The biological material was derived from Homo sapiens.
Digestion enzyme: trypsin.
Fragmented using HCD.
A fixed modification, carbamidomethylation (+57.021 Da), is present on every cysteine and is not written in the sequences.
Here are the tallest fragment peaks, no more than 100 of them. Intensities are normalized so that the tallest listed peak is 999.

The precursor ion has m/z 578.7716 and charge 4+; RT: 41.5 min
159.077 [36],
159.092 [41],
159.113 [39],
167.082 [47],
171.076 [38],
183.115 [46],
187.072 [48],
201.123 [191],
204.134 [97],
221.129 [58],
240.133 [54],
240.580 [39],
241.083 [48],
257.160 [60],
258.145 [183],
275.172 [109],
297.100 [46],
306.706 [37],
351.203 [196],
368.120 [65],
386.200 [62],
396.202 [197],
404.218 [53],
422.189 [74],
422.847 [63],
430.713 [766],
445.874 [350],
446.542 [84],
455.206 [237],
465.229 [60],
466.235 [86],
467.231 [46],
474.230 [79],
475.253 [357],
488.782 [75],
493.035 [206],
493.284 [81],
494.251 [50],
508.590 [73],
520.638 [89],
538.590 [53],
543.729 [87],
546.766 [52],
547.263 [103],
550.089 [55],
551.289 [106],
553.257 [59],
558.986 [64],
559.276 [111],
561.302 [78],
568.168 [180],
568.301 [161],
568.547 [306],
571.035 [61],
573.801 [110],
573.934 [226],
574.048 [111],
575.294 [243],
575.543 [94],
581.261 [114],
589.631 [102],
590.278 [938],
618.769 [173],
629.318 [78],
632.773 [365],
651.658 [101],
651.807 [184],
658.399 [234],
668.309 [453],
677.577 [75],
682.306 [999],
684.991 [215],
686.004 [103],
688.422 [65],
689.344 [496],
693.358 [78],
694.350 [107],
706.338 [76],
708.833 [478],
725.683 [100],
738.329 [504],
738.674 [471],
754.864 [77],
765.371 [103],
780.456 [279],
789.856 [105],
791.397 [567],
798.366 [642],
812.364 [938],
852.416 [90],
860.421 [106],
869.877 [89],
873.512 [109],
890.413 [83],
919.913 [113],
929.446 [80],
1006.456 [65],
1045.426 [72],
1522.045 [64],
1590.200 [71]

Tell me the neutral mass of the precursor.
2311.057 Da, found by subtracting 1.00728 from the m/z and multiplying the difference by 4.

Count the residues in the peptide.
The peptide has 19 residues.

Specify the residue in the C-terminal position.
It is lysine (K).

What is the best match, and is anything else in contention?
VCCRDLSGRCVPYVDAEQK
ID confidence: 99%

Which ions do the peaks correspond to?
275.172 -> y2; 404.218 -> y3; 475.253 -> y4; 590.278 -> y5; 689.344 -> y6; 852.416 -> y7; 754.864 -> y13^2; 684.991 -> y17^3; 738.329 -> y18^3; 632.773 -> b10^2; 682.306 -> b11^2; 455.206 -> b11^3; 812.364 -> b13^2; 257.160 -> y2-H2O; 258.145 -> y2-NH3; 386.200 -> y3-H2O; 466.235 -> y8-H2O^2

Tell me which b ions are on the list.
b10, b11 and b13.

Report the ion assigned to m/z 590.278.
Identity of m/z 590.278: y5 - the last 5 residues (DAEQK), charge 1+.

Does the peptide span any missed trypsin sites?
Missed after R4 and R9; count 2.

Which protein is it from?
Disintegrin and metalloproteinase domain-containing protein 17 (ADAM17, P78536), residues 602 to 620.